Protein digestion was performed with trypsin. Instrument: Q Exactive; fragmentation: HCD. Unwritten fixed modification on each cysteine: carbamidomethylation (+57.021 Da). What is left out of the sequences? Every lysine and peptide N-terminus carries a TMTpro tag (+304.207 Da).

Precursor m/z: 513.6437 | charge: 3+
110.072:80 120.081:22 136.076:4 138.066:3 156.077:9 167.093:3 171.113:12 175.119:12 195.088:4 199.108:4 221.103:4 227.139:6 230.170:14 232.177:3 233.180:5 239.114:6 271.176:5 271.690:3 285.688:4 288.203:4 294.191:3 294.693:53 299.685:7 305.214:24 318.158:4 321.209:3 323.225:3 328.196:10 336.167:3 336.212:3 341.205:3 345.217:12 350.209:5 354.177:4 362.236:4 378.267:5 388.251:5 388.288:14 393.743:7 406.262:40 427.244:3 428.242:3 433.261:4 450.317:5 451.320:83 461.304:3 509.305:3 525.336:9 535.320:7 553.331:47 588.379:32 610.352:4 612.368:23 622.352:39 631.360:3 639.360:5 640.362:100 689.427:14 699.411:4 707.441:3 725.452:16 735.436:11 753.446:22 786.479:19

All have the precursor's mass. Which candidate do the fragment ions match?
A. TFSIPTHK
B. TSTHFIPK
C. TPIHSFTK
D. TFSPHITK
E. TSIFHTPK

A
Series b and y, matched ions: 11 for A, 2 for B, 5 for C, 4 for D and 5 for E.

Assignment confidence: firm
What each peak is: y1 +K = 451.320, y2 +H = 588.379, y2++ = 294.693, y3 +T = 689.427, y3++ = 345.217, y4 +P = 786.479, y4++ = 393.743, b1 +T = 406.262, b2 +F = 553.331, b3 +S = 640.362, b4 +I = 753.446, y3-H2O++ = 336.212, b2-H2O = 535.320, b3-H2O = 622.352, b4-H2O = 735.436, a1 = 378.267, a2 = 525.336, a3 = 612.368, a4 = 725.452, int(PT-CO) = 171.113, int(PT) = 199.108, int(TH-H2O) = 221.103, int(TH) = 239.114, int(PTH-H2O) = 318.158, int(PTH) = 336.167, imm. H = 110.072, imm. F = 120.081, intact tag = 305.214